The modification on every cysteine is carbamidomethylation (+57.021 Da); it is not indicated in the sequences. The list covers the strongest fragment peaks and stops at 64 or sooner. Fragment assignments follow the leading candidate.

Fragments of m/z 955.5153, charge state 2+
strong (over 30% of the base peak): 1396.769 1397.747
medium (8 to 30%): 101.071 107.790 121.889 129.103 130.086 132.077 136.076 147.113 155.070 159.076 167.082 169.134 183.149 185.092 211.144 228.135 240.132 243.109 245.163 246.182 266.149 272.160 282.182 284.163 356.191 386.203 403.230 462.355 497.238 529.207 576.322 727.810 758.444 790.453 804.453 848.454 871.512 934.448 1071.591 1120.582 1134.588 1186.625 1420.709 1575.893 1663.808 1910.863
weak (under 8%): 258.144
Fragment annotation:
mz,ion
403.230,y3
758.444,y6
1186.625,y10
1396.769,y12
159.076,b2
272.160,b3
386.203,b4
497.238,b5-17
1134.588,b11-18
356.191,internal-LNQ
101.071,imm Q
Rank 1: SALNQPLDAEIELLEVR (confidence 0.99)
Modified residues: none; Molecular formula: C83H140N22O29; Calculated monoisotopic mass: 1909.0157 Da; Neutral mass: 1909.016 Da; Residues the ladder does not order: S1-A2, P6-L7, D8-I11, E12-L14, E15-R17

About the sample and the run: Proteolytic enzyme: trypsin. MS/MS acquired on Orbitrap Fusion. These are deconvoluted peaks, so an ion of higher charge, the precursor included, can appear at its 1+ m/z.